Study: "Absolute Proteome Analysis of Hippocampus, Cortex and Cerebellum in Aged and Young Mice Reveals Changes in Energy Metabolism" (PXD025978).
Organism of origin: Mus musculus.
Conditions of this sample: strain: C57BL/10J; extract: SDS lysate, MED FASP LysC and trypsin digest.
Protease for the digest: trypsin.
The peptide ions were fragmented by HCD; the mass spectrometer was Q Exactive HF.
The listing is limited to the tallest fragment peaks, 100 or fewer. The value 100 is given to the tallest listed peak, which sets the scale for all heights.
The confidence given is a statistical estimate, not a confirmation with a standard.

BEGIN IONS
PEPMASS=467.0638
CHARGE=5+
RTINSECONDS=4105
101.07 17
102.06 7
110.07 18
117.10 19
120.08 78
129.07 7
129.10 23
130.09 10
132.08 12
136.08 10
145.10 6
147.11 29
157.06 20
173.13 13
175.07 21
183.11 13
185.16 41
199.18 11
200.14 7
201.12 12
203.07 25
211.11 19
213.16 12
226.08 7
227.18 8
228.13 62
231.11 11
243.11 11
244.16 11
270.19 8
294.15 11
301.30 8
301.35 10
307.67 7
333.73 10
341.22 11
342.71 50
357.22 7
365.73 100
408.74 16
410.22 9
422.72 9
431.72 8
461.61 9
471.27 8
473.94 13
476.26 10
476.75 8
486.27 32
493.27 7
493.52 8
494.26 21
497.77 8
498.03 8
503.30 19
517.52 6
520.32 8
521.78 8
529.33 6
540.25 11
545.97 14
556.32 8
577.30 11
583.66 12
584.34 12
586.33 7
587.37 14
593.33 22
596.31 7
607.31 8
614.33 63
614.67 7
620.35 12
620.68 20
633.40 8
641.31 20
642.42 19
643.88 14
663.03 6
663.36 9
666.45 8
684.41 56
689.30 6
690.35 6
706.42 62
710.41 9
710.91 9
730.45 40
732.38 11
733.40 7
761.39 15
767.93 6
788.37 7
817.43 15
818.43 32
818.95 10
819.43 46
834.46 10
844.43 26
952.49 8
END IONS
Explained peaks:
147.11	y1
587.37	y5
684.41	y6
342.71	y6²⁺
710.41	y12²⁺
473.94	y12³⁺
545.97	y14³⁺
583.66	y15³⁺
213.16	b2
129.10	y1-H2O
130.09	y1-NH3
185.16	a2
101.07	Q immonium
110.07	H immonium
710.91	y12²⁺+i
Peptide: VLNQQLTN(+0.98)HIRDTLPGLRNK (0.30); or VLN(+0.98)QQLTNHIRDTLPGLRNK (0.10); or something unlisted (0.60)
Same sequence; the site is what is uncertain.